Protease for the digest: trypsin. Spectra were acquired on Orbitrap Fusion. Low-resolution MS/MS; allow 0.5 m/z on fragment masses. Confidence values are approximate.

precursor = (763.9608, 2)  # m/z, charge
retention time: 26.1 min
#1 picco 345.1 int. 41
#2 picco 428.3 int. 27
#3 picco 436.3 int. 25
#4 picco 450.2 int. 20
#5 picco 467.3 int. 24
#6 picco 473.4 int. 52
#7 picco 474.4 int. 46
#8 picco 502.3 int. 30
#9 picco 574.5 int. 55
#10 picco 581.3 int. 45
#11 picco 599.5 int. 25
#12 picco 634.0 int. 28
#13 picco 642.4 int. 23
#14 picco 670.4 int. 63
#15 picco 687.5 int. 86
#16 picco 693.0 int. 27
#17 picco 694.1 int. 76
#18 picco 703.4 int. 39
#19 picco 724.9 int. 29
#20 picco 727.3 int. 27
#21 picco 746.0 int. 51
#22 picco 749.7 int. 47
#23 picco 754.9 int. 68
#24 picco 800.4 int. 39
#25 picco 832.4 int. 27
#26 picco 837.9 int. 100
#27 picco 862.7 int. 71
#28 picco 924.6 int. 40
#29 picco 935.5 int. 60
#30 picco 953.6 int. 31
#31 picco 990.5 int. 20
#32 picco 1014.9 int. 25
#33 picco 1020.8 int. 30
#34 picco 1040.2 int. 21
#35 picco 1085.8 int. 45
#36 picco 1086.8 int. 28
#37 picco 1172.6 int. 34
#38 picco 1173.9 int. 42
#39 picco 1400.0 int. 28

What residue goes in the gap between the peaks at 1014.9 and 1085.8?
Subtraction gives 70.9, which matches the residue mass of alanine (A) (71.0).

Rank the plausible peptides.
1) ILQSADVIITPTKK (high)

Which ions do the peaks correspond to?
| m/z | ion |
|---|---|
| 687.5 | y6 |
| 754.9 | prec-H2O(2+) |
| 574.5 | y5 |
| 473.4 | y4 |
| 1085.8 | y10 |
| 800.4 | y7 |
| 1172.6 | y11 |
| 953.6 | b9 |
| 1086.8 | y10 iso1 |
| 727.3 | b7 |
| 1014.9 | y9 |
| 450.2 | y8(2+) |

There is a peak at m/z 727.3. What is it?
It is b7 at m/z 727.3: the first 7 residues (ILQSADV), charge 1+.

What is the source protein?
Precorrin-2 C(20)-methyltransferase (cobI, A0ABT5URA4), residues 25 to 38; number of other genes with the same peptide: 2.

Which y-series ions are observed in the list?
y4, y5, y6, y7, y8, y9, y10 and y11.

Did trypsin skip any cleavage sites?
Cleavage was missed after K13, for a total of 1.